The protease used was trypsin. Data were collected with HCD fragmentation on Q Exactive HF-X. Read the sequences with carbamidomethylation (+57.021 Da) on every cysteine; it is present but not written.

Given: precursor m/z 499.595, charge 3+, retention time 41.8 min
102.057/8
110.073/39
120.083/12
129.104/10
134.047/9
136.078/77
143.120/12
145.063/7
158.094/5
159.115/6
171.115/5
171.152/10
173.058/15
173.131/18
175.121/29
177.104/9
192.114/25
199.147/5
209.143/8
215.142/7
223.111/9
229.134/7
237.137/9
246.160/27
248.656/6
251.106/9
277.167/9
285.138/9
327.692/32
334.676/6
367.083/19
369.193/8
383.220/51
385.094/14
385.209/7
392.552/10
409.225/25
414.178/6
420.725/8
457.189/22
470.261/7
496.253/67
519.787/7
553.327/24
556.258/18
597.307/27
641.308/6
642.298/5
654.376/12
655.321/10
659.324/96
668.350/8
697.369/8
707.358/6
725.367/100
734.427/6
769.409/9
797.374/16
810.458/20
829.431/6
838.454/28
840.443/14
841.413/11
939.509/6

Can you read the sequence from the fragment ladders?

The precursor ion (m/z 499.595, charge 3+) has a neutral mass of 1495.763 Da.

y series from the C-terminal end, starting value H2O + H+ (19.018):
y1 175.121: +156.103 = R
y2 246.160: +71.039 = A
y3 409.225: +163.065 = Y
y4 496.253: +87.028 = S
y5 659.324: +163.071 = Y
y7 829.431: +170.107 = possibly A + V, or G + L/I (order not shown)
Delta (MH+ - last y): 667.34 = a gap (residues unknown)

Series: b; read from: N-terminus; start: a proton (1.007):
b 369.193: +368.186 = a gap (residues unknown)
b 597.307: +228.114 = possibly D + L/I, or E + V (order not shown)
b 668.350: +71.043 = A
b 725.367: +57.017 = G
b 838.454: +113.087 = L/I

Together the steps give (368.186 Da)(228.114 Da)AGLYSYAR, with each open stretch written as its mass. Leu and Ile weigh the same, so both are written L.

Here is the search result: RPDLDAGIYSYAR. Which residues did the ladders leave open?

368.186 Da is RPD, whose residues add up to 368.181.
228.114 Da is LD, whose residues add up to 228.111.
Peptide mass: 1495.742 Da (calculated).

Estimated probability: 99%
Assigned peaks:
ion	m/z
b7	725.367
y5	659.324
immonium Y	136.078
y4	496.253
y1	175.121
b8	838.454
b5	597.307
y2	246.160
y3	409.225
a8	810.458
internal GI-CO	143.120
b2-NH3	237.137
internal YS	251.106
internal YS-CO	223.111
a7	697.369
b6	668.350
b3	369.193
y2-NH3	229.134
y5-H2O	641.308
y7	829.431
b6²⁺	334.676
b7-H2O	707.358
internal GI	171.115
y1-NH3	158.094
y5-NH3	642.298